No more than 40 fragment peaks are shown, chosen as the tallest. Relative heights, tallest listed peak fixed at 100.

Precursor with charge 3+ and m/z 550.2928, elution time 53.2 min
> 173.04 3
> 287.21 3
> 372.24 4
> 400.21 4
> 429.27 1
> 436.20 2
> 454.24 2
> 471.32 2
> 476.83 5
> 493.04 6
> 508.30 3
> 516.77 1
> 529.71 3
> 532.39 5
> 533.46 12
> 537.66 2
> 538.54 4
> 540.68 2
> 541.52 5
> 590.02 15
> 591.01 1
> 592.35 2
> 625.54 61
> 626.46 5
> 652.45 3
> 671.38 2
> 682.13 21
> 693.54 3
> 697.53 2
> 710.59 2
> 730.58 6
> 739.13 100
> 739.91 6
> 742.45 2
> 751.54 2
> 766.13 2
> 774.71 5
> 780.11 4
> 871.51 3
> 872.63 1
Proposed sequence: TANIALLNYADGEKR
Confidence: high, 99%
Modified residues: none; Molecular formula: C71H117N21O24; Calculated monoisotopic mass: 1647.8580 Da; Error: -0.9 ppm; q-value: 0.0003; Species: Clostridioides difficile; Residues whose order the peaks leave open: N8-R15
Fragment ions:
  173.04 b2
  287.21 b3
  372.24 a4
  400.21 b4
  476.83 y8++
  533.46 y9++
  590.02 y10++
  625.54 y11++
  682.13 y12++
  739.13 y13++
  774.71 y14++

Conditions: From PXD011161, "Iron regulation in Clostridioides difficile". The sample is from Clostridioides difficile 050-P50-2011. Recorded for this sample: material: cells (cytoplasmic proteome); genotype: wild type; treatment: low iron; dose: 0.2 µM iron; time: exponential growth phase; medium: Clostridium difficile minimal medium (CDMM). Proteins were proteolysed with trypsin. The fragmentation method was CID, and the measurements were made on LTQ Orbitrap Elite. Fragments were measured at unit resolution, so match them within 0.5 m/z.